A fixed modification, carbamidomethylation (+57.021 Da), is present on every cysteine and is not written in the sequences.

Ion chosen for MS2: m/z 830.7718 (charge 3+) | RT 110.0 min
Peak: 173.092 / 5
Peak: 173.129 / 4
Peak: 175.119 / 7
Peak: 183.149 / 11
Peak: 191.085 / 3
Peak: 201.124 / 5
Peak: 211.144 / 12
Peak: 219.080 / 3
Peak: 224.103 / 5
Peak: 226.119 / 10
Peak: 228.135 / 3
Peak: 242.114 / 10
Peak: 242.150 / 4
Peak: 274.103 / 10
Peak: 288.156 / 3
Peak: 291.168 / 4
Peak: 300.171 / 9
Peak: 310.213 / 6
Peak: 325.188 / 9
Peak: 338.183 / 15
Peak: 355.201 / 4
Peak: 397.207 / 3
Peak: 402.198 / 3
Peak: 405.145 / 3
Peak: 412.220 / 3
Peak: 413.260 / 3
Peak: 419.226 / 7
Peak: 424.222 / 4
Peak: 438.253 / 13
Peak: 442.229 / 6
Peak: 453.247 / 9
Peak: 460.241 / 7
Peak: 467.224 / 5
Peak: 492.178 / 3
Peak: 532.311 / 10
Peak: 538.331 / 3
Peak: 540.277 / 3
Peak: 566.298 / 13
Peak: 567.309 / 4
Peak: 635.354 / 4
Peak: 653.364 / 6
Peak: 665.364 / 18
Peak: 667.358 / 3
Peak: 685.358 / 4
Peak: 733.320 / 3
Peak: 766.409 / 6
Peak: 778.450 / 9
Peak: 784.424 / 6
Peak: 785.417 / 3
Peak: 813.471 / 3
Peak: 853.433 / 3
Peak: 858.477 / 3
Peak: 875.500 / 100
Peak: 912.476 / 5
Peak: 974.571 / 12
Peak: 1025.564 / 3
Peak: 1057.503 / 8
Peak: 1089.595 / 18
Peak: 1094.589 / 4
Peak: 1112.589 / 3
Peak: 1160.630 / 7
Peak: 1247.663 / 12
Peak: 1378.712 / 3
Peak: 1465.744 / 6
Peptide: ATSLSPQVQLSMSADVPLVVEYR (confidence 0.99)
Mods: none; Molecular formula: C109H180N28O36S; Explained intensity: 83%; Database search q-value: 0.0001; Organism: Bombyx mori; Observed mass: 2489.294 Da; Order taken from the database: A1-T2, S3-S5, P6-Q7
Annotation:
m/z 875.500: y7
m/z 665.364: y5
m/z 1089.595: y9
m/z 338.183: y2
m/z 438.253: y7++
m/z 566.298: y4
m/z 974.571: y8
m/z 1247.663: y11
m/z 211.144: internal PL
m/z 183.149: internal PL-CO
m/z 242.114: b3-H2O
m/z 226.119: internal PQ
m/z 274.103: internal SAD
m/z 778.450: y6
m/z 325.188: internal PQV
m/z 453.247: internal PQVQ
m/z 1160.630: y10
m/z 175.119: y1
m/z 460.241: b5
m/z 310.213: internal VPL
m/z 442.229: b5-H2O
m/z 1465.744: y13
m/z 766.409: b8-H2O
m/z 784.424: b8
m/z 653.364: internal PQVQLS
m/z 201.124: internal SL
m/z 173.092: b2
m/z 912.476: b9
m/z 467.224: y3
m/z 173.129: internal SL-CO
m/z 1094.589: b11-H2O
m/z 355.201: b4-H2O
m/z 685.358: b7
m/z 242.150: internal QL
m/z 1378.712: y12
m/z 1025.564: b10
m/z 219.080: internal SM
m/z 288.156: internal SLS
m/z 1112.589: b11
m/z 405.145: internal MSAD
m/z 412.220: internal SPQV
m/z 228.135: internal QV
m/z 858.477: y7-NH3
m/z 191.085: internal SM-CO

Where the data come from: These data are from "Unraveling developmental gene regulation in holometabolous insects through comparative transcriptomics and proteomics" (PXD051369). Species of origin: Bombyx mori. Sample conditions: material: whole animal; time: egg, freshly laid (white); stage: egg. Digestion: trypsin. Instrument: Orbitrap Exploris 480, HCD.